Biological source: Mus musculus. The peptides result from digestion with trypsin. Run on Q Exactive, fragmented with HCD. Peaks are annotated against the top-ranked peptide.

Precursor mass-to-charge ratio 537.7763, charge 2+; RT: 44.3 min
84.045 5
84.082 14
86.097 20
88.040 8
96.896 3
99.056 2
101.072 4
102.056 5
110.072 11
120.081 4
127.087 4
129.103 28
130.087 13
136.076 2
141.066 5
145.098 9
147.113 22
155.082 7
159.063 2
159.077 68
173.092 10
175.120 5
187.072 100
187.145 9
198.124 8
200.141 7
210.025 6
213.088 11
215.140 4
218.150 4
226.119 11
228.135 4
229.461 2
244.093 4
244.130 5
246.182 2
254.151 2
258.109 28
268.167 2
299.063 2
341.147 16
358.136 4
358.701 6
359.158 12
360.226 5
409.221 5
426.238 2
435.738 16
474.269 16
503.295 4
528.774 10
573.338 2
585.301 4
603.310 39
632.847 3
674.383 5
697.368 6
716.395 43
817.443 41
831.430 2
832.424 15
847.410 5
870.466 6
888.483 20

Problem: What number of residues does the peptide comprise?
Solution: It contains 10 residues.

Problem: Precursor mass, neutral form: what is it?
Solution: That works out to 1073.538 Da: (m/z − 1.00728) × 2.

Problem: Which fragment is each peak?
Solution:
- 147.113: y1 +K
- 246.182: y2 +V
- 360.226: y3 +N
- 474.269: y4 +N
- 603.310: y5 +E
- 716.395: y6 +L
- 358.701: y6 2+
- 817.443: y7 +T
- 409.221: y7 2+
- 888.483: y8 +A
- 187.072: b2 +DA
- 258.109: b3 +A
- 359.158: b4 +T
- 129.103: y1-H2O
- 130.087: y1-NH3
- 585.301: y5-H2O
- 870.466: y8-H2O
- 435.738: y8-H2O 2+
- 341.147: b4-H2O
- 88.040: a1
- 159.077: a2
- 528.774: precursor-H2O 2+
- 145.098: int. AT-CO
- 155.082: int. AT-H2O
- 173.092: int. AT
- 187.145: int. TL-CO
- 215.140: int. TL
- 226.119: int. AAT-H2O
- 244.093: int. EN
- 244.130: int. AAT
- 358.136: int. ENN
- 84.045: E-H2O immonium
- 84.082: K-NH3 immonium
- 86.097: L/I immonium
- 102.056: E immonium

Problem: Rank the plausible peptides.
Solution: DAATLENNVK
Probability: 99%

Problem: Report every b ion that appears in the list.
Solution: b2, b3 and b4.

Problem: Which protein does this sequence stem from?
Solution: FAD-dependent oxidoreductase domain-containing protein 1 (Foxred1, Q3TQB2), residues 168 to 177.